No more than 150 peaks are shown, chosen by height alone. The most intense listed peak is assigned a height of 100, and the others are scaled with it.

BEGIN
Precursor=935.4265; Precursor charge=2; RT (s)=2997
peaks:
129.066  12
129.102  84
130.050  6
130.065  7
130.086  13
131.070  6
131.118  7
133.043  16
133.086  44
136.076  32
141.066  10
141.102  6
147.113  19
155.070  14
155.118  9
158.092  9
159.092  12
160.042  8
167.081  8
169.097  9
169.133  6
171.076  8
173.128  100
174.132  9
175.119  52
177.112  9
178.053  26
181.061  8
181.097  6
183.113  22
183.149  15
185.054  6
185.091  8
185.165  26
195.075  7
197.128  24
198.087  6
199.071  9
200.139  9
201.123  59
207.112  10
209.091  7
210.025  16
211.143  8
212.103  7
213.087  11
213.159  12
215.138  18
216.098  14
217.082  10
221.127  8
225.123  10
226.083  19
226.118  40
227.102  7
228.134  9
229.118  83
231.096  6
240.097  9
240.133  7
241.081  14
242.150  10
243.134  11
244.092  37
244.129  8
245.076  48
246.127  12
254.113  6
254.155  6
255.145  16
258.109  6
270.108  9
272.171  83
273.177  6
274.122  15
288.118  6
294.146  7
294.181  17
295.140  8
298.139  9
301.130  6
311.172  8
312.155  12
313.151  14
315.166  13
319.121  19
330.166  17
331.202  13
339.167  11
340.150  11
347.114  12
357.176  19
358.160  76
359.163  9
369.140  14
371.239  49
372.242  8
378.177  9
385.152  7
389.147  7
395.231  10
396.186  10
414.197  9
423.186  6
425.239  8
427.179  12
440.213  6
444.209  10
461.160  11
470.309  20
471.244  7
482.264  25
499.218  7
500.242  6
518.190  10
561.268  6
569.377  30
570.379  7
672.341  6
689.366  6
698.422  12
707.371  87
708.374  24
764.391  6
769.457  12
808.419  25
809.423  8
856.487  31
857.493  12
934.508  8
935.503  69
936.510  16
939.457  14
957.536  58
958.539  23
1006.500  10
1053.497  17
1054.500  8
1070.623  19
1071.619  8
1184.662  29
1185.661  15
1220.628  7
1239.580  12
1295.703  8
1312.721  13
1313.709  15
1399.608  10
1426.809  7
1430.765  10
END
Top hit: IDEIC[Carbamidomethyl]WNMTPQSTFK [almost certain]
Modifications: carbamidomethylation on C5; Formula: C82H124N20O26S2; Monoisotopic mass: 1868.8437 Da; Precursor mass error: -2.8 ppm; Backbone bonds with an ion: 12 of 14; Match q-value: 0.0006; Order taken from the database: I1-D2, P10-Q11
Peak identities: 129.102 y1-H2O | 130.086 y1-NH3 | 133.043 Imm-C(cam) | 147.113 y1 | 159.092 Imm-W | 201.123 a2 | 229.118 b2 | 294.181 y2 | 295.140 PQS-H2O internal | 313.151 PQS internal | 330.166 a3 | 340.150 b3-H2O | 358.160 b3 | 359.163 b3 iso1 | 395.231 y3 | 414.197 TPQS internal | 461.160 C[Carbamidomethyl]WN internal | 471.244 b4 | 482.264 y4 | 518.190 DEIC[Carbamidomethyl] internal | 561.268 PQSTF internal | 689.366 y6-H2O | 707.371 y6 | 708.374 y6 iso1 | 808.419 y7 | 809.423 y7 iso1 | 939.457 y8 | 1053.497 y9 | 1054.500 y9 iso1 | 1239.580 y10 | 1399.608 y11

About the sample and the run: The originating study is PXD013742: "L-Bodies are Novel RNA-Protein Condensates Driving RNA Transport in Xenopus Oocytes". Origin (species): Xenopus laevis. Conditions of this sample: material: oocyte lysate, cross-linked, size-exclusion void-volume fractions; time: stage II oocyte. The peptides come from proteins digested with trypsin. Measurements were performed with Q Exactive as the instrument.